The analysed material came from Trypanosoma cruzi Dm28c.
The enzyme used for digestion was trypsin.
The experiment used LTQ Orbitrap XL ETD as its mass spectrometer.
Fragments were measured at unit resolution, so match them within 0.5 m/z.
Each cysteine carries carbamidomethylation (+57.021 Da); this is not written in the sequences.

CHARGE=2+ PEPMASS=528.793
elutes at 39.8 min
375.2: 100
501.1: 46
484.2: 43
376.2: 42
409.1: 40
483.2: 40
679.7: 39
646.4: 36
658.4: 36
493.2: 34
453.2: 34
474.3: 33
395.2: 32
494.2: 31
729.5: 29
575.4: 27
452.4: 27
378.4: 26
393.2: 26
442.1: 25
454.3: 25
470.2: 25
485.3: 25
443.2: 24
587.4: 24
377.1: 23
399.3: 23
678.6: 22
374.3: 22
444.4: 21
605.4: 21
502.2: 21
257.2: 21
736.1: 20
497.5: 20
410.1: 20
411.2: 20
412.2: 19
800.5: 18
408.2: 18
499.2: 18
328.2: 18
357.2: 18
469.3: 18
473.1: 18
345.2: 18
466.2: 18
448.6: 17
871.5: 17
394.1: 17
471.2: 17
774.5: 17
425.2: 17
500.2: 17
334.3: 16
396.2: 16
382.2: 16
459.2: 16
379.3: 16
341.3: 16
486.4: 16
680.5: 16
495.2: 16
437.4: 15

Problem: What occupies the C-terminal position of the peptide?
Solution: Residue: arginine (R).

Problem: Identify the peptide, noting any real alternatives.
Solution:
#1 NAAAAAIDAIR (near certain, 99%)

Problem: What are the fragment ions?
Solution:
- 257.2: b3
- 328.2: b4
- 341.3: y3-H2O
- 382.2: b5-NH3
- 399.3: b5
- 453.2: b6-NH3
- 470.2: b6
- 474.3: y4
- 587.4: y5
- 658.4: y6
- 729.5: y7
- 800.5: y8
- 871.5: y9

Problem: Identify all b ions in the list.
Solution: b3, b4, b5 and b6.

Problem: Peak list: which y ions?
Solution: y4, y5, y6, y7, y8 and y9.

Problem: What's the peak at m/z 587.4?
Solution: For m/z 587.4, the assignment is y5: the last 5 residues (IDAIR), charge 1+.